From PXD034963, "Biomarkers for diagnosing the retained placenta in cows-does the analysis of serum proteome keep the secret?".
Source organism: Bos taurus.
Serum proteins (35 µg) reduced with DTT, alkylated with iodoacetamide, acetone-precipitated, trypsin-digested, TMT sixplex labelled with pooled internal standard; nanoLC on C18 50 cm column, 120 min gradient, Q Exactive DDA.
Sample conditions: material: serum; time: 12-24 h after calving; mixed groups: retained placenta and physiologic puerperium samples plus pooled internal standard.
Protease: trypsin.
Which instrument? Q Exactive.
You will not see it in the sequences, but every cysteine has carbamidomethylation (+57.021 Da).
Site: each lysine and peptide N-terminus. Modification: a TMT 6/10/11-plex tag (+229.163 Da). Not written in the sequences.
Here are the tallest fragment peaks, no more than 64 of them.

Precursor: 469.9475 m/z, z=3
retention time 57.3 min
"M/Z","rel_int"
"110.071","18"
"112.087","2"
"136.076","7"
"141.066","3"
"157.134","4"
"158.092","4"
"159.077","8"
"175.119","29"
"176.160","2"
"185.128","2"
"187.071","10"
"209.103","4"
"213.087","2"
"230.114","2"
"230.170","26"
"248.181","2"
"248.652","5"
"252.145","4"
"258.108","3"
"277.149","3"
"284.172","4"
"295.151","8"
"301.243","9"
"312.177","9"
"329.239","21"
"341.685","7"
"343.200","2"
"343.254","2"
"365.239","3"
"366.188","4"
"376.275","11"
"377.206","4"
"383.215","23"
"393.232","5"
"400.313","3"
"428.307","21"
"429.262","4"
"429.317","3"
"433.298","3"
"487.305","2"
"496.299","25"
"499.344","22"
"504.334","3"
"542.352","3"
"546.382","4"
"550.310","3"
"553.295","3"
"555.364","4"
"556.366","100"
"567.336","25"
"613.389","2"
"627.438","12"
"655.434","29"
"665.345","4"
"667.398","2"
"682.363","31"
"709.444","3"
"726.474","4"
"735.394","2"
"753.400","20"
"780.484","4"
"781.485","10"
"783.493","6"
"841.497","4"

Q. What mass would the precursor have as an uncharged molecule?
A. The expression (m/z − 1.00728) × 3 evaluates to 1406.821 Da.

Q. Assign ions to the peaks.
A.
556.366  b4
682.363  y6
655.434  b5
175.119  y1
230.170  tag ion
567.336  y5
496.299  y4
383.215  y3
499.344  b3
428.307  b2
329.239  b1
753.400  y7
110.071  imm H
627.438  a5
187.071  internal-AN(deam)
301.243  a1
312.177  y2
295.151  y2-NH3
159.077  internal-AN(deam)-CO
341.685  y6²⁺
248.652  y4²⁺
209.103  internal-AH
158.092  y1-NH3
157.134  internal-AL-CO
366.188  y3-NH3
841.497  b7
726.474  b6
284.172  y5²⁺
377.206  y7²⁺
400.313  a2
258.108  internal-AN(deam)A
550.310  y5-NH3
112.087  imm R-NH3
185.128  internal-AL

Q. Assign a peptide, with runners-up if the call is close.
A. VVAGVAN(deam)ALAHR
Probability: 0.99

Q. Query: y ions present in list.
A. y1, y2, y3, y4, y5, y6 and y7.

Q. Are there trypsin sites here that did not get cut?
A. None were missed.

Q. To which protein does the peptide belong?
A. Hemoglobin subunit beta (HBB, P02070), residues 132 to 143.